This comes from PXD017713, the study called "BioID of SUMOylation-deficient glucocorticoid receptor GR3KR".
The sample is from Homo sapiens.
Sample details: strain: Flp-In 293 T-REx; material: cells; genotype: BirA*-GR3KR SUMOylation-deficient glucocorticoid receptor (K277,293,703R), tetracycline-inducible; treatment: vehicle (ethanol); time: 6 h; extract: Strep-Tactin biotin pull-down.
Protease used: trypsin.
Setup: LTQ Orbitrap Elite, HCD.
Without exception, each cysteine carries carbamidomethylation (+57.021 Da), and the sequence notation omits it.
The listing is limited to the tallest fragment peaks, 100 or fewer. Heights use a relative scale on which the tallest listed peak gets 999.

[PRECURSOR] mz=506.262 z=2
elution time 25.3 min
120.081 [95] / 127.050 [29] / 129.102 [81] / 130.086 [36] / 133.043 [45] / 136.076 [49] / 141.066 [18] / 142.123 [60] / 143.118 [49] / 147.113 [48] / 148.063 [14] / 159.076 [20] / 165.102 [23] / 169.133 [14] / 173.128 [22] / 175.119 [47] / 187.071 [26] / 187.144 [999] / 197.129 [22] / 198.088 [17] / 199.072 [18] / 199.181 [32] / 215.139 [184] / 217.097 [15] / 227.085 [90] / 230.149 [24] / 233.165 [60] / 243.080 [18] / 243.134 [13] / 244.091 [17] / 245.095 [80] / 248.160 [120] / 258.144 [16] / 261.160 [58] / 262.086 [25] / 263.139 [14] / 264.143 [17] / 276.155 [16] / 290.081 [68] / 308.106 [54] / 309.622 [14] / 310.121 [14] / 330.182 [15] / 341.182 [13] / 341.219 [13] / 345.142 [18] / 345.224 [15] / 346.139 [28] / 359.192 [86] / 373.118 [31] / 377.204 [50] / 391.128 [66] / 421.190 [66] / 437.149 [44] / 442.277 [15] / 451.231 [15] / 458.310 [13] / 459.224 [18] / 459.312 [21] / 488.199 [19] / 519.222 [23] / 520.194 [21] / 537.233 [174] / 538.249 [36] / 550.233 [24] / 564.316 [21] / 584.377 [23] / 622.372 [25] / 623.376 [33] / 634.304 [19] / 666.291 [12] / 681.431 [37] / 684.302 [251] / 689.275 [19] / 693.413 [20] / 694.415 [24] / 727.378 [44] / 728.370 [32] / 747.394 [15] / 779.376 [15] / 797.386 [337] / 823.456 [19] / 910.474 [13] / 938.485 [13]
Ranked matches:
1. TIIFCETK (0.99)
PTMs: only the fixed ones
Calculated mass: 1010.5107 Da
Bonds covered: 7 of 7
Protein match: Nucleolar RNA helicase 2 (DDX21, Q9NR30)
Organism: Homo sapiens
Precursor neutral mass: 1010.509 Da
Order taken from the database: none
Annotation:
147.11 y1
248.16 y2
377.20 y3
537.23 y4
684.30 y5
797.39 y6
910.47 y7
215.14 b2
129.10 y1-H2O
130.09 y1-NH3
230.15 y2-H2O
359.19 y3-H2O
519.22 y4-H2O
666.29 y5-H2O
779.38 y6-H2O
197.13 b2-H2O
187.14 a2
233.17 internal IF-CO
261.16 internal IF
262.09 internal CE-CO
290.08 internal CE
308.11 internal FC
373.12 internal CET-H2O
391.13 internal CET
421.19 internal IFC
437.15 internal FCE
550.23 internal IFCE
120.08 Imm-F
133.04 Imm-C(cam)